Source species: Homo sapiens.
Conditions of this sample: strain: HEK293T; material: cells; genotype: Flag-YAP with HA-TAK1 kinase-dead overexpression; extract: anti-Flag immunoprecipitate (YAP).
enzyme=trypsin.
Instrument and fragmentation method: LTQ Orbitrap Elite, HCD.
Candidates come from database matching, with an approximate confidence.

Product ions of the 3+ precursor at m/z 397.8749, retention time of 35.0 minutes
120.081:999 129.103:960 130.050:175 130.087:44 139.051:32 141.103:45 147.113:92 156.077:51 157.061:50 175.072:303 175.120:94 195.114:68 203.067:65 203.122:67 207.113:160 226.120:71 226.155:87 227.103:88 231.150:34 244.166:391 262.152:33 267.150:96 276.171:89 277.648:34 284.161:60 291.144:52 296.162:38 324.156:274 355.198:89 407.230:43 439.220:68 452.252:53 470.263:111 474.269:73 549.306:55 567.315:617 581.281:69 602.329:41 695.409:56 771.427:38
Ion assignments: 147.11 is y1 +K | 244.17 is y2 +P | 470.26 is y4 +PE | 567.32 is y5 +P | 284.16 is y5++ | 695.41 is y6 +K | 203.07 is b2 +DS | 129.10 is y1-H2O | 130.09 is y1-NH3 | 226.16 is y2-H2O | 355.20 is y3-H2O | 452.25 is y4-H2O | 549.31 is y5-H2O | 175.07 is a2 | 195.11 is internal PP | 227.10 is internal PE | 276.17 is internal FK | 324.16 is internal PPE | 120.08 is immonium F
Possible sequences:
1. DSFFKPPEPK (confident, 99%)
Mods: none; Calculated monoisotopic mass: 1190.5972 Da; Error: +4.8 ppm; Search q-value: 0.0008; Source protein: Transcriptional coactivator YAP1 (YAP1, P46937); Residues: 93-102; Measured neutral mass: 1190.603 Da; Residues the ladder does not order: D1-S2, P7-E8